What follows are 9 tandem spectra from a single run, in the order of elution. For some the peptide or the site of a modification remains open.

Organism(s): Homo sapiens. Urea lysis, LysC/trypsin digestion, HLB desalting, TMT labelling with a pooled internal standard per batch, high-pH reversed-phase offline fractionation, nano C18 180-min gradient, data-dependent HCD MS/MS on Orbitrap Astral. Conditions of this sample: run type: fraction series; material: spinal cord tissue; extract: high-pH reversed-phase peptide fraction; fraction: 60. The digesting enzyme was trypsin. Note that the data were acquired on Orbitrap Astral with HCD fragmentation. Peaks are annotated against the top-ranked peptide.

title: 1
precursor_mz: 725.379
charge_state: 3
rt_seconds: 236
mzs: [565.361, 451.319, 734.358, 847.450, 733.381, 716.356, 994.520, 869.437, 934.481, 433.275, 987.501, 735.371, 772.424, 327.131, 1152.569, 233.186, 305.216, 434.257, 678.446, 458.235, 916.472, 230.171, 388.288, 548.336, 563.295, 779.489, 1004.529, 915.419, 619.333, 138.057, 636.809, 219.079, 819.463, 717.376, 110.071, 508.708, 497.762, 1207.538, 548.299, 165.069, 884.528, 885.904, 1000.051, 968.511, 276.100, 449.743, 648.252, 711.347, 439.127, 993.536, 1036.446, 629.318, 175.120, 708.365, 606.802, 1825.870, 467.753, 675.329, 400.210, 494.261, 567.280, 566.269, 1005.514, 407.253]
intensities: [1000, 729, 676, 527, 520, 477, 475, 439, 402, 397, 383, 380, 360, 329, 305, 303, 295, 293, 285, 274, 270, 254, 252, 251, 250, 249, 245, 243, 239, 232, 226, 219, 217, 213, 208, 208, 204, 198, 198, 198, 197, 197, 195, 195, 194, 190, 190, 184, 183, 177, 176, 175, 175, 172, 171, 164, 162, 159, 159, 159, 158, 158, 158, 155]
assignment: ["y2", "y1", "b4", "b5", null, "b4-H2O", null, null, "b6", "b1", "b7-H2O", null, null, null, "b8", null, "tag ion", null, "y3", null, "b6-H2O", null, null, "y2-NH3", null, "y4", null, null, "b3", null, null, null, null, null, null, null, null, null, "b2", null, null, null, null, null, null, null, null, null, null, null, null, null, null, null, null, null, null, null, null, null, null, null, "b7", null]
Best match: (tmtpro)-QN(deam)ADISAM(ox)QDTINK(tmtpro)
Posterior probability: 55%
Alternative assignments: (tmtpro)-Q(deam)NADISAM(ox)QDTINK(tmtpro) 45%

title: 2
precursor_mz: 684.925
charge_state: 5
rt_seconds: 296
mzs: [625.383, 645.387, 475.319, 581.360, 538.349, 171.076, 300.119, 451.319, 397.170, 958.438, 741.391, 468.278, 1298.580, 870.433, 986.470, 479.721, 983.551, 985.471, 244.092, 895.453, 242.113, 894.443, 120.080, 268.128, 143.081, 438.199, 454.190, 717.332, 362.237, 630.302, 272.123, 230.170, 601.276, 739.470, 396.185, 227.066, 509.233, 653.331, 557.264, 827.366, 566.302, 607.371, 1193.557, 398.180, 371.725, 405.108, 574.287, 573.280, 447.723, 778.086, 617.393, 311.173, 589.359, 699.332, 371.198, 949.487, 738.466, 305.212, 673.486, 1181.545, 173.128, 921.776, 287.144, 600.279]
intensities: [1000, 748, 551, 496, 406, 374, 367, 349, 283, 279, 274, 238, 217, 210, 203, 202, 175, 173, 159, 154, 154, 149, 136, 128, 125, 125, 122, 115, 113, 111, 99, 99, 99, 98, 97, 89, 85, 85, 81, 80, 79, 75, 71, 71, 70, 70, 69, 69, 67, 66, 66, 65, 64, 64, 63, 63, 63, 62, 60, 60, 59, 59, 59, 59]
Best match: no reliable match

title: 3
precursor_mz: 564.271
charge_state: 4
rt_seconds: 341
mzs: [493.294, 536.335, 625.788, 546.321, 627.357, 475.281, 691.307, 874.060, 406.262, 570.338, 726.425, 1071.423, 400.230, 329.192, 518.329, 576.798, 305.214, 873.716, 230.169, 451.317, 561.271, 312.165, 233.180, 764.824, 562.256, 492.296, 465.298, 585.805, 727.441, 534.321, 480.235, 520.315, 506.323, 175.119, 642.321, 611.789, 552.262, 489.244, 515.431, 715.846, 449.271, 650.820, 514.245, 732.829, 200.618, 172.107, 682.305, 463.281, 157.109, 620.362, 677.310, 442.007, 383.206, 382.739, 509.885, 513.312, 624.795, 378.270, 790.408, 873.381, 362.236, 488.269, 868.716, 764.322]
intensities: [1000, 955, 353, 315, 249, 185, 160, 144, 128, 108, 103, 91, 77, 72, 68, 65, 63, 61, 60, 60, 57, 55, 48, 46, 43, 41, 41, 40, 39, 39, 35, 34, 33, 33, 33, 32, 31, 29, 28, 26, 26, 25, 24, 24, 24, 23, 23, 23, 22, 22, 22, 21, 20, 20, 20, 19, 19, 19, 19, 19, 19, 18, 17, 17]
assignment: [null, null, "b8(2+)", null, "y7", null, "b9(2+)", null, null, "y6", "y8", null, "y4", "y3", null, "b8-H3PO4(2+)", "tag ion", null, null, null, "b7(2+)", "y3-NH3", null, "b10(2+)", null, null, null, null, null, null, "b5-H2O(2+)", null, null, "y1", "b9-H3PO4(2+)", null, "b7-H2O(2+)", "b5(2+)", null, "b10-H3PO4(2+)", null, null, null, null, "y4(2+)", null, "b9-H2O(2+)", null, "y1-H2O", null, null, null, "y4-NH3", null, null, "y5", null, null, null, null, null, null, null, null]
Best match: (tmtpro)-RSYVS(ph)SGEMM(ox)VGGLAPGR
Posterior probability: 65%
Alternative assignments: (tmtpro)-RSYVSS(ph)GEMM(ox)VGGLAPGR 20%; (tmtpro)-RS(ph)YVSSGEMM(ox)VGGLAPGR 10%

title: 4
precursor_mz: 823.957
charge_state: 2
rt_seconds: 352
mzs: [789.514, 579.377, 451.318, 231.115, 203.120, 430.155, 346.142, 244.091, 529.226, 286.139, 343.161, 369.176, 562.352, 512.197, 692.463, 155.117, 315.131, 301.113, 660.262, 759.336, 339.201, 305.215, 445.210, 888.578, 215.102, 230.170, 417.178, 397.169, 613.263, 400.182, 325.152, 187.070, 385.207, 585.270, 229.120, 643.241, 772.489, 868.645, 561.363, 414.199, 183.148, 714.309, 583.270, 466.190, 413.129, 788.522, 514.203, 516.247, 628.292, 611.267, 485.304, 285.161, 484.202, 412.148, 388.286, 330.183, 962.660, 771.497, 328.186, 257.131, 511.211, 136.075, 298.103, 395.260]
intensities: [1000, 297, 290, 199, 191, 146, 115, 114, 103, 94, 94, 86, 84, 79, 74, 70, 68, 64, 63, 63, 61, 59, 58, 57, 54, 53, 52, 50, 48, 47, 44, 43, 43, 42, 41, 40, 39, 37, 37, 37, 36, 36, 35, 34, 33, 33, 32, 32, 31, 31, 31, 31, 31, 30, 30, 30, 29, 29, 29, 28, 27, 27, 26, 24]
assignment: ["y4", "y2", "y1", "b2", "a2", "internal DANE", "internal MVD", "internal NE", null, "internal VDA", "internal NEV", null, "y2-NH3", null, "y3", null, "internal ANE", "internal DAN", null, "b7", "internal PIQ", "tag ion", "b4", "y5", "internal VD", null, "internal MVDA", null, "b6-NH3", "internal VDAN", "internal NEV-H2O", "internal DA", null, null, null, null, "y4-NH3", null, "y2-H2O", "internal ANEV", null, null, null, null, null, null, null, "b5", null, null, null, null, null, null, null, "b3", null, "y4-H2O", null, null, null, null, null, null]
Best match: VMVDANEVPIQK(tmtpro)
Posterior probability: 99%
Alternative assignments: nothing close

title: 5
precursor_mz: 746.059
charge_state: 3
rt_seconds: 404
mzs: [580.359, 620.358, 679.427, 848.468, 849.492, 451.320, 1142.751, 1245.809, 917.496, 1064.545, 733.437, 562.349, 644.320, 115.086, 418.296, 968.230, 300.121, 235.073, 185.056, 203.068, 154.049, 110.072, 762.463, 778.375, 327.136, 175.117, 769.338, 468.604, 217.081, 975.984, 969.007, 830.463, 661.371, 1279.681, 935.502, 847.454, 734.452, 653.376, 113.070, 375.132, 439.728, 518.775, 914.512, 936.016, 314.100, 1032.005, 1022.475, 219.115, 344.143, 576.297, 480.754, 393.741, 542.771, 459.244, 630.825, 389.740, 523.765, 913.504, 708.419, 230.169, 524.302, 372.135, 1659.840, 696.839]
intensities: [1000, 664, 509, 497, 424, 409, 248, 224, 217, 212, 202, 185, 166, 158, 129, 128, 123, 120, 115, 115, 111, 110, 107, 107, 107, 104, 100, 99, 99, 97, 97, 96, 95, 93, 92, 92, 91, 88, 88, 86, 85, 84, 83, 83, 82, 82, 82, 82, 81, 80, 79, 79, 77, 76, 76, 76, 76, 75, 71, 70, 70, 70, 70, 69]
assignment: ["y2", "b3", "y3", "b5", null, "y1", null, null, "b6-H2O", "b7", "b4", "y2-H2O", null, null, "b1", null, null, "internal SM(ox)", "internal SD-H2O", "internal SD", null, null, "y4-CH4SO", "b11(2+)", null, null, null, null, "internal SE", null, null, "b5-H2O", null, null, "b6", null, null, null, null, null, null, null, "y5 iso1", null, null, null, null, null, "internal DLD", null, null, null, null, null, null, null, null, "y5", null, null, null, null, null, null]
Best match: (tmtpro)-LSDLDSETRSM(ox)VEK(tmtpro) via the M+2 peak
Posterior probability: 90%
Alternative assignments: nothing close

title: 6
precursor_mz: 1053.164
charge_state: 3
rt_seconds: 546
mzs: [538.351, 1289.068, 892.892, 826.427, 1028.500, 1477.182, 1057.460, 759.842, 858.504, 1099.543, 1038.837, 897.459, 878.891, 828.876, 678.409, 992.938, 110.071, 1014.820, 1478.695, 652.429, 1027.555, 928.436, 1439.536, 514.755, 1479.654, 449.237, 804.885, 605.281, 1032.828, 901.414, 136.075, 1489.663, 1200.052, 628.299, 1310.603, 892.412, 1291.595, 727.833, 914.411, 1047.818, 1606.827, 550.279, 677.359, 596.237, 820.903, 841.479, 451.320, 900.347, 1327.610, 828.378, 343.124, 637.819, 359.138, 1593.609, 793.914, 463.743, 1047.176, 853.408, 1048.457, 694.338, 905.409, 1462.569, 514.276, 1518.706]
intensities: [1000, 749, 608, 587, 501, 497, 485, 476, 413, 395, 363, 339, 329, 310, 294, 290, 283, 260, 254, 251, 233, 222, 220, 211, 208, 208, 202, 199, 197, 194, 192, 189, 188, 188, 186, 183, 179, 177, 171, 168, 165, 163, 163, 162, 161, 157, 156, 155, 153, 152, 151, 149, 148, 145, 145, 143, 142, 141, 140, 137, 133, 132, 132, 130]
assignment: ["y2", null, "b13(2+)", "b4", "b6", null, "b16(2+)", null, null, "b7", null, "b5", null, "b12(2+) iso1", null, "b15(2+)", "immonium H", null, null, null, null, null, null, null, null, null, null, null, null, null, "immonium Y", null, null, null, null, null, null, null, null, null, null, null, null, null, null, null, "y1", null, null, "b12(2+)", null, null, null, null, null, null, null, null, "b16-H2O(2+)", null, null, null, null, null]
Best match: (tmtpro)-TQYEAMASSNMHEAEEWYRSK(tmtpro) via the M+1 peak
Posterior probability: 90%
Alternative assignments: nothing close

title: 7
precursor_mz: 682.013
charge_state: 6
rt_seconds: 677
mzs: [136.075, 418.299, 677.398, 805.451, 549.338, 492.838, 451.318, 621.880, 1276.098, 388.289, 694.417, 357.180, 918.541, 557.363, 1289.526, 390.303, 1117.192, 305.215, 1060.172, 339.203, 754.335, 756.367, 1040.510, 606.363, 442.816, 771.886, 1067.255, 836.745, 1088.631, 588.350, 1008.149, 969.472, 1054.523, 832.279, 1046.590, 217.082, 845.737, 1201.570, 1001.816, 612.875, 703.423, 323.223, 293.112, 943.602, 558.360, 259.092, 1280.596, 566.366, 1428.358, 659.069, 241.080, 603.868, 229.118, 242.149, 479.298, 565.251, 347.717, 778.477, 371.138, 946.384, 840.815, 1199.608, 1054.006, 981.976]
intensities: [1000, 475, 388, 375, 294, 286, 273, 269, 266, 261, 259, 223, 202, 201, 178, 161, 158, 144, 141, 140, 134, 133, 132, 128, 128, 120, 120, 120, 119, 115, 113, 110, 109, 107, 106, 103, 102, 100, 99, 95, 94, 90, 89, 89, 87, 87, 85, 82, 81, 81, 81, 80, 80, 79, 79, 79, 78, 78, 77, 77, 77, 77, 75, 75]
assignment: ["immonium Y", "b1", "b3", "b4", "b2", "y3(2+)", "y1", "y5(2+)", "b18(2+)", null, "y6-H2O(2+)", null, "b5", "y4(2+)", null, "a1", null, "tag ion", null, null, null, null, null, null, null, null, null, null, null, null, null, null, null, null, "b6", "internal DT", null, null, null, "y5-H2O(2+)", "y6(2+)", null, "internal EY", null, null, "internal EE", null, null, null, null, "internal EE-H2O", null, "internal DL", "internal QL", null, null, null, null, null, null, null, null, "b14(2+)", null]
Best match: (tmtpro)-LMQQLQDLEEC(cam)REELDTDEYEETK(tmtpro)K(tmtpro) via the M+2 peak
Posterior probability: 99%
Alternative assignments: nothing close

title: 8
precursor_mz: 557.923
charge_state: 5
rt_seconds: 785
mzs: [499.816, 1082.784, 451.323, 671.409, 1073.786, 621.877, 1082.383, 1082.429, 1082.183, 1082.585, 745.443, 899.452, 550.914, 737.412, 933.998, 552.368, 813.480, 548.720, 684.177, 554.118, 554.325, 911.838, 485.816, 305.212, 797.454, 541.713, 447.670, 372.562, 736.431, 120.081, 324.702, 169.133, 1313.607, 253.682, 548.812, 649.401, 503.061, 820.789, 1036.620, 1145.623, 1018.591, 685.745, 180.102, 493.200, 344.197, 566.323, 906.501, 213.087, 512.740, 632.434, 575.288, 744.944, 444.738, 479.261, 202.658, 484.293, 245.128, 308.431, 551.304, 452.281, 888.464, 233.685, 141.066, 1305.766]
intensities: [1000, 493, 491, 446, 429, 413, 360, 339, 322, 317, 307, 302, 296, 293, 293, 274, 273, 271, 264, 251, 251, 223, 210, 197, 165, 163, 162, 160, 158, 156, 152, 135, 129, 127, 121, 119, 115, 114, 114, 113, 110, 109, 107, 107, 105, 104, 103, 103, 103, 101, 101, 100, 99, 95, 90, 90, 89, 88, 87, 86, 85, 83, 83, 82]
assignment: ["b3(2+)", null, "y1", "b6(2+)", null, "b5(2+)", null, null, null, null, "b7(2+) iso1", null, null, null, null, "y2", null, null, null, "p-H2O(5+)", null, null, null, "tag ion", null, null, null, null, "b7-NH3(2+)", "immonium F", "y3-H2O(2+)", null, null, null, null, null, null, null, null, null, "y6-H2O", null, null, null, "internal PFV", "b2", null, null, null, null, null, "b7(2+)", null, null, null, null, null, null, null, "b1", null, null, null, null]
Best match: (tmtpro)-FNK(tmtpro)PFVFLM(ox)IEQNTK(tmtpro) via the M+1 peak
Posterior probability: 99%
Alternative assignments: nothing close

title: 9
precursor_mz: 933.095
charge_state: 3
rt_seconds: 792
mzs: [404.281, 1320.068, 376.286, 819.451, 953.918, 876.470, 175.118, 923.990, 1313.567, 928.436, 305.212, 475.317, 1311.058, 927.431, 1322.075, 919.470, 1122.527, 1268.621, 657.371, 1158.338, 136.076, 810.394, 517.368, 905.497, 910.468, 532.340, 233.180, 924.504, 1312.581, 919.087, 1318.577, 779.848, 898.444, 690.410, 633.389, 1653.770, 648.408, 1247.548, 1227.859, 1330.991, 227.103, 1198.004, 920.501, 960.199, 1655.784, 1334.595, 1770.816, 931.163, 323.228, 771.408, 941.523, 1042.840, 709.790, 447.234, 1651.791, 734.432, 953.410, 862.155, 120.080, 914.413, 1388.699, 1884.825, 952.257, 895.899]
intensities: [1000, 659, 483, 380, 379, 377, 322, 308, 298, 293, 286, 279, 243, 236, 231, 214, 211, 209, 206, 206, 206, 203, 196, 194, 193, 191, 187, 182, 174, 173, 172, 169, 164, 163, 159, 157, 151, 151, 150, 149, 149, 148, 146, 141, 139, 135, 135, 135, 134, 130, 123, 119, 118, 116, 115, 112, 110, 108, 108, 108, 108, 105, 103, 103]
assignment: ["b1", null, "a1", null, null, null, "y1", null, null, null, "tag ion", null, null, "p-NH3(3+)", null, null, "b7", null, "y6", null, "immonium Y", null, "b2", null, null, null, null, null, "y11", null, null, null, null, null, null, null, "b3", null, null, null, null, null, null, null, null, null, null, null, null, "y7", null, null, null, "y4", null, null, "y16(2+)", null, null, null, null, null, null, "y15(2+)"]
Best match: (tmtpro)-VLMEDDDLYSC(cam)MVENPISQGR with a sodium ion in place of a proton (+21.982 Da); the site is not settled
Posterior probability: 90%
Alternative assignments: nothing close